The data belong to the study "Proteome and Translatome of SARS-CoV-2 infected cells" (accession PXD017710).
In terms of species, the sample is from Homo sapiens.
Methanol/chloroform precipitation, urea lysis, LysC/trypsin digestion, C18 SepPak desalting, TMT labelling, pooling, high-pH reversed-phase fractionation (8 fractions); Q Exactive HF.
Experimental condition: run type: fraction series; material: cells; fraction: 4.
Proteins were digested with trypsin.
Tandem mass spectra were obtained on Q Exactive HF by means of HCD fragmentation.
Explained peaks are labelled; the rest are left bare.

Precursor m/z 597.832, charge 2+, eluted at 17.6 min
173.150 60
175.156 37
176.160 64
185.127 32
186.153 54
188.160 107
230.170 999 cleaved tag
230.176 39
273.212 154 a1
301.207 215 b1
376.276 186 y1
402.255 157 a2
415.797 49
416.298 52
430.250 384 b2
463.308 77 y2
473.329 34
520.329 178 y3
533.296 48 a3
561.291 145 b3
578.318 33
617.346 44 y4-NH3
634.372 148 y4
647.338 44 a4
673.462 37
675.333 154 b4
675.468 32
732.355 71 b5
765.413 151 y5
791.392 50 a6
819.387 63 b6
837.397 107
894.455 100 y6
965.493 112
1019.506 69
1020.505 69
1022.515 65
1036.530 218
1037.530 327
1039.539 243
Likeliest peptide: [+229.1629]-AEMNGSK[+229.1629]
Estimated probability: 99%
Alternatives: none in contention
Modifications: a TMT 6/10/11-plex tag on the N-terminus and a TMT 6/10/11-plex tag on K7; Chemical formula: C44[13C]8H89N11[15N]2O16S; Calculated mass: 1193.6480 Da; Bonds covered: 6 of 6; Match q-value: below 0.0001; From protein: Epithelial cell adhesion molecule (EPCAM, P16422); Position in protein: 71-77; Species: Homo sapiens; Observed mass: 1193.649 Da